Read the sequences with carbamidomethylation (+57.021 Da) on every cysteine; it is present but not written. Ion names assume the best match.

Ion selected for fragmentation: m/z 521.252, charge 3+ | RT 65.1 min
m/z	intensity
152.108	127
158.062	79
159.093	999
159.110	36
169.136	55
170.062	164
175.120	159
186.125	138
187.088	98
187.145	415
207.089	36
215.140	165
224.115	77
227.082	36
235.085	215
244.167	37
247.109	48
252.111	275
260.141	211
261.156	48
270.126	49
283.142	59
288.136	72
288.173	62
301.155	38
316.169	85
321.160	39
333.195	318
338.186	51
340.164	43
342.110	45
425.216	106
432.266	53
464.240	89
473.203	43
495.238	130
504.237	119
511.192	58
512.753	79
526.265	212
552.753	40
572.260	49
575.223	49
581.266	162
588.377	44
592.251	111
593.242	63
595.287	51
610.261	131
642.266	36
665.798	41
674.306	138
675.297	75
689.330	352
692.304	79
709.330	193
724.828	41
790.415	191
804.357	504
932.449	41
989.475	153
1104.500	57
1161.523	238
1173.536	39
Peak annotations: {"y1": 175.120, "y2": 338.186, "y3": 425.216, "y4": 526.265, "y5": 689.330, "y6": 804.357, "y7": 932.449, "y8": 989.475, "y8^2": 495.238, "y9": 1104.500, "y9^2": 552.753, "y10": 1161.523, "y10^2": 581.266, "y11^2": 674.306, "y12^2": 724.828, "b2": 215.140, "y2-NH3": 321.160, "y10-H2O^2": 572.260, "y11-NH3^2": 665.798, "a2": 187.145, "internal GK": 186.125, "internal TW-CO": 260.141, "internal TW-H2O": 270.126, "internal TW": 288.136, "internal DGK": 301.155, "imm W": 159.093}
ID: LTWGDGKDYTSYR
Assignment confidence: 99%
Formula: C70H100N18O23; Theoretical neutral mass: 1560.7209 Da; Intensity explained: 57%; Bond coverage: 12 of 12; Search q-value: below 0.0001; Measured neutral mass: 1560.734 Da

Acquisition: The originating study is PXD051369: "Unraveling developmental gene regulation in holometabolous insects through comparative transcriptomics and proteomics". The sample comes from Bombyx mori. Conditions of this sample: material: whole animal; time: egg, freshly laid (white); stage: egg. Peptides were produced with trypsin as the protease. Note that the data were acquired on Orbitrap Exploris 480 with HCD fragmentation.